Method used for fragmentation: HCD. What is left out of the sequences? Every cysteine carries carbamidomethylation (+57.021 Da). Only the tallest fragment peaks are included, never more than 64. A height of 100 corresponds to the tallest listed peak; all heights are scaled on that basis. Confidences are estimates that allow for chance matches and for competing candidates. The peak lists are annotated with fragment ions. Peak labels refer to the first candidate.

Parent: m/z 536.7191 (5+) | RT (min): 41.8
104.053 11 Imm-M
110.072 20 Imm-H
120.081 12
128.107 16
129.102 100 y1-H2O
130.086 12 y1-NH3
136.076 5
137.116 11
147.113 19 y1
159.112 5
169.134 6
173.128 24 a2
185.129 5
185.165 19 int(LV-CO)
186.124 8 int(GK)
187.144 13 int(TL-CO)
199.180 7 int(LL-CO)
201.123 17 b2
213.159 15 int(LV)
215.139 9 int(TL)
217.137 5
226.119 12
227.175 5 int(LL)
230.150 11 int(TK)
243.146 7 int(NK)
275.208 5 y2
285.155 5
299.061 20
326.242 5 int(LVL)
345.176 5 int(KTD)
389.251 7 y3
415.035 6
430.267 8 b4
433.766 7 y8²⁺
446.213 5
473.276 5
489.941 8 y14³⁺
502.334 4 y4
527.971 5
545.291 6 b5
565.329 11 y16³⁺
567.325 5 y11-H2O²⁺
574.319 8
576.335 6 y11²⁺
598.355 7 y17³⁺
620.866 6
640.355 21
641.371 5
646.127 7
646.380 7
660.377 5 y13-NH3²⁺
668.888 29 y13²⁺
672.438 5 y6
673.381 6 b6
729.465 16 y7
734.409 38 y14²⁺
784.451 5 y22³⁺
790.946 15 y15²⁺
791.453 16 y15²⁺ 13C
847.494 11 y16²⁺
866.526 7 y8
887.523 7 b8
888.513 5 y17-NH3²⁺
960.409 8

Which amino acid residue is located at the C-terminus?
K (lysine).

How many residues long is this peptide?
The peptide is 25 residues long.

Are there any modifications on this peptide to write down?
Modifications to report: none.

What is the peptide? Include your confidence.
VTKTDKTLVLLMGKEGVHGGLINKK - firm, 99%

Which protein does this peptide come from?
Profilin-1 (PFN1, P07737), residues 103 to 127.

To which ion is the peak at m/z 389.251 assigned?
For m/z 389.251, the assignment is y3: the last 3 residues (NKK), charge 1+.

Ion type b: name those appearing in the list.
b2, b4, b5, b6 and b8.